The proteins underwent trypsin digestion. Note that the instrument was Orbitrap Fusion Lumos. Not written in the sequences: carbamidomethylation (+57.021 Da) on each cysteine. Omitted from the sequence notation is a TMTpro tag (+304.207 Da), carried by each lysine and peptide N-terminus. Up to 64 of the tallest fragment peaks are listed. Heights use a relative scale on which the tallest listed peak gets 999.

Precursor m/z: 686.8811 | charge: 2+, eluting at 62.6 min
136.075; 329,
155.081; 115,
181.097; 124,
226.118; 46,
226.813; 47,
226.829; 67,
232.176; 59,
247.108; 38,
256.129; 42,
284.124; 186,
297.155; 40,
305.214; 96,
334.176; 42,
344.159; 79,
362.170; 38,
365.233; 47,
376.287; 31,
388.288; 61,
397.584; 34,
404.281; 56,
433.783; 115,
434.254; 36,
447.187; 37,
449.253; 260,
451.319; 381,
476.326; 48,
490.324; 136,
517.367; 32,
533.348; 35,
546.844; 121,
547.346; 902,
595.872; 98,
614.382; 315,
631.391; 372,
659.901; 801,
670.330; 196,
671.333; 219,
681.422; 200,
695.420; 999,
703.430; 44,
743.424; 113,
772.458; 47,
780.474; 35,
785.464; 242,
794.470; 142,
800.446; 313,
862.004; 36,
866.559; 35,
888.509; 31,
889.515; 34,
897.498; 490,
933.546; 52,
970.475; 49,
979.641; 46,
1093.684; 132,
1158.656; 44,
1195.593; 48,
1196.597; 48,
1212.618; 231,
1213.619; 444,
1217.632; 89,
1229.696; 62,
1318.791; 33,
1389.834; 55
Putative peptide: VLADGQFYR
Confidence in the match: 90%
Modifications: only the fixed ones
Error: +0.4 ppm
Explained intensity: 9%
Neutral mass: 1371.748 Da
What each peak is:
  136.075 immonium Y
  670.330 y5
  305.214 cleaved tag
  404.281 b1
  703.430 b4
  889.515 b6 M+1
  517.367 b2
  888.509 b6
  376.287 a1